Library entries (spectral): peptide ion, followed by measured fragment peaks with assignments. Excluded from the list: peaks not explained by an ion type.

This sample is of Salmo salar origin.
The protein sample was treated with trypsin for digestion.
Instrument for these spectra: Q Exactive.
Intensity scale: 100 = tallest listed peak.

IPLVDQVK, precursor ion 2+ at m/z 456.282
588.335 = 100 (y5)
183.149 = 81 (a2)
701.418 = 73 (y6)
399.739 = 52 (y7++)
211.144 = 51 (b2)
798.470 = 36 (y7)
489.269 = 29 (y4)
343.159 = 27 (internal-VDQ)
246.181 = 17 (y2)
425.239 = 15 (internal-PLVD)
244.092 = 15 (internal-DQ)
553.297 = 14 (internal-PLVDQ)
374.239 = 12 (y3)
357.209 = 11 (y3-NH3)
356.229 = 10 (y3-H2O)
310.211 = 10 (internal-PLV)
652.363 = 8 (internal-PLVDQV)
472.239 = 3 (y4-NH3)
Estimated probability: 99%

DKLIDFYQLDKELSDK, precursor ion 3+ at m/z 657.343
226.118 = 100 (b2-H2O)
173.129 = 62 (internal-LS-CO)
947.505 = 51 (y8)
834.418 = 50 (y7)
339.203 = 46 (b3-H2O)
244.129 = 45 (b2)
349.172 = 40 (y3)
201.123 = 39 (internal-LS)
719.390 = 39 (y6)
357.214 = 37 (b3)
342.202 = 35 (internal-LID)
751.362 = 31 (y12++ isotope)
462.258 = 31 (y4)
1058.543 = 30 (y9-NH3)
750.860 = 29 (y12++)
1075.565 = 28 (y9)
591.299 = 28 (y5)
693.355 = 27 (y11++)
292.129 = 25 (internal-YQ)
316.150 = 24 (internal-LSD)
262.140 = 22 (y2)
619.818 = 21 (y10++)
1239.626 = 20 (y10 isotope)
426.165 = 19 (internal-DFY)
1238.621 = 18 (y10)
573.287 = 16 (y5-H2O)
376.187 = 16 (internal-IDF)
486.257 = 16 (internal-LDKE)
1500.730 = 14 (y12)
529.778 = 13 (y9-NH3++)
912.452 = 12 (b15++)
520.245 = 7 (internal-YQLD)
1386.703 = 6 (y11 isotope)
585.326 = 6 (b5)
1385.690 = 6 (y11)
Estimated probability: 99%

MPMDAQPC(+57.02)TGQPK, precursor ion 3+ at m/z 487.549
244.165 = 100 (y2)
530.291 = 81 (y5)
344.126 = 60 (internal-PMD)
415.162 = 50 (internal-PMDA)
787.376 = 47 (y7)
394.190 = 47 (y7++)
690.323 = 44 (y6)
546.204 = 41 (b5)
475.168 = 40 (b4)
544.221 = 29 (internal-PC(+57.02)TGQ)
258.091 = 29 (internal-PC(+57.02))
201.105 = 25 (a2)
230.096 = 24 (internal-PC(+57.02)-CO)
674.266 = 24 (b6)
229.100 = 23 (b2)
429.244 = 12 (y4)
543.222 = 12 (internal-PMDAQ)
226.154 = 11 (y2-H2O)
657.240 = 10 (b6-NH3)
360.142 = 10 (b3)
447.166 = 8 (internal-C(+57.02)TGQ)
287.136 = 5 (internal-TGQ)
Estimated probability: 99%